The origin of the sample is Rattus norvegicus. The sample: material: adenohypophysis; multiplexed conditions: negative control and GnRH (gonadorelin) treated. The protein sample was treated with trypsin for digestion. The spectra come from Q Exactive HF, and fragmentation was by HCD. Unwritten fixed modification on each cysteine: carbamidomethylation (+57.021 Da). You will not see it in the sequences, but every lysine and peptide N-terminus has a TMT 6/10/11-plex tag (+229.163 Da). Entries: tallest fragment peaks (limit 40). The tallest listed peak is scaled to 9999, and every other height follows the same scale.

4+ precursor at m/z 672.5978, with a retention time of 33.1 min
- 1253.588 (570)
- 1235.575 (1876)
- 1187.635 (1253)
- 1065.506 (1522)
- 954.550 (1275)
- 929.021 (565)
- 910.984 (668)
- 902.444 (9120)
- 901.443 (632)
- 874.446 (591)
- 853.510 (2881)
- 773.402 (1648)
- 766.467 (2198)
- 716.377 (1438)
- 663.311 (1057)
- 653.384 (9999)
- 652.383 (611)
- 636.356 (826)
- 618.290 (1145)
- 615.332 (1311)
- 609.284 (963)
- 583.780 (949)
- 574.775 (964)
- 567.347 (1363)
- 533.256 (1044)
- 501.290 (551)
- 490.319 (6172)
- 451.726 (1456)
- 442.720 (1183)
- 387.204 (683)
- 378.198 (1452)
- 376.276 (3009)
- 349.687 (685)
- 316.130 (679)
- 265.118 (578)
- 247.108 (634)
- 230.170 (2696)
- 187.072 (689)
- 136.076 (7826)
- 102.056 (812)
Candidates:
1) SPSNTGEYTSLYNKVAAQGEL | 0.90
Modified residues: only the fixed ones
Chemical formula: C112[13C]8H189N27[15N]2O40
Precursor mass error: -8.7 ppm
Share of listed intensity explained: 40%
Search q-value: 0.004
Peak labels:
- 1253.588 (570) <b10>
- 1235.575 (1876) <b10-H2O>
- 1187.635 (1253) <unassigned>
- 1065.506 (1522) <b8>
- 954.550 (1275) <unassigned>
- 929.021 (565) <unassigned>
- 910.984 (668) <unassigned>
- 902.444 (9120) <b7>
- 901.443 (632) <unassigned>
- 874.446 (591) <a7>
- 853.510 (2881) <unassigned>
- 773.402 (1648) <b6>
- 766.467 (2198) <unassigned>
- 716.377 (1438) <b5>
- 663.311 (1057) <unassigned>
- 653.384 (9999) <unassigned>
- 652.383 (611) <unassigned>
- 636.356 (826) <unassigned>
- 618.290 (1145) <unassigned>
- 615.332 (1311) <b4>
- 609.284 (963) <unassigned>
- 583.780 (949) <unassigned>
- 574.775 (964) <unassigned>
- 567.347 (1363) <unassigned>
- 533.256 (1044) <unassigned>
- 501.290 (551) <b3>
- 490.319 (6172) <unassigned>
- 451.726 (1456) <unassigned>
- 442.720 (1183) <unassigned>
- 387.204 (683) <unassigned>
- 378.198 (1452) <unassigned>
- 376.276 (3009) <unassigned>
- 349.687 (685) <unassigned>
- 316.130 (679) <unassigned>
- 265.118 (578) <unassigned>
- 247.108 (634) <unassigned>
- 230.170 (2696) <cleaved tag>
- 187.072 (689) <unassigned>
- 136.076 (7826) <imm Y>
- 102.056 (812) <imm E>